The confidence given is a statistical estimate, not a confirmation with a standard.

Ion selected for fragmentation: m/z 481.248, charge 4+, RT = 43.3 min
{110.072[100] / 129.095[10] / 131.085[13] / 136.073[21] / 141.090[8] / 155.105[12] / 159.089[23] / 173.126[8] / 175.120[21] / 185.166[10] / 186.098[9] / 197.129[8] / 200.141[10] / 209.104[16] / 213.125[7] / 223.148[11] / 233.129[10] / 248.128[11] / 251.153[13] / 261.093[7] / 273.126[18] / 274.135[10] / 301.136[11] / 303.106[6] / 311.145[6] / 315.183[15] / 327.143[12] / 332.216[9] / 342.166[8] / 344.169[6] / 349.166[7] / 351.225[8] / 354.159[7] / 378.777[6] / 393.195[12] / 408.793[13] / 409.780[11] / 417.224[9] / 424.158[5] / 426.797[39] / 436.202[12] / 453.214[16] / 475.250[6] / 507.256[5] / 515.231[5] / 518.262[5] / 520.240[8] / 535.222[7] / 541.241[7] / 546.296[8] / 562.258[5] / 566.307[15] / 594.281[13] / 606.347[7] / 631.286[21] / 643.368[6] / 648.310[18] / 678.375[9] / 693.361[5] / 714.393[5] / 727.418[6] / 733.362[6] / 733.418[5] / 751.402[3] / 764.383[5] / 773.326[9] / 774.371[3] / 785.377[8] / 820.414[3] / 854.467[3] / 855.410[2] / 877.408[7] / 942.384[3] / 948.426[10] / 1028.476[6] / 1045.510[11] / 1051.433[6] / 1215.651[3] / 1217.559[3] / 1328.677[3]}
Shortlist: {"ISANAHLVAPYHQVMDR": 0.99}
Molecular formula: C84H132N26O24S | Theoretical neutral mass: 1920.9629 Da | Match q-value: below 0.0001 | Protein: Adenylosuccinate synthetase (purA, Q8NM16) | Residues: 98-114 | Observed mass: 1920.963 Da
Identified fragments: 110.072 Imm-H | 136.073 Imm-Y | 173.126 a2+ | 175.120 y1+ | 349.166 y8+++ | 393.195 y6++ | 631.286 y5-NH3+ | 648.310 y5+ | 693.361 b13-NH3++ | 733.362 y12++ | 751.402 b14++ | 785.377 y6+ | 948.426 y7+ | 1028.476 y8-NH3+ | 1328.677 y11+

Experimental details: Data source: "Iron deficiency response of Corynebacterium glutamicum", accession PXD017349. Sampled organism(s): Corynebacterium glutamicum ATCC 13032. Enzyme used for proteolysis: trypsin. Mass spectrometer: TripleTOF 6600.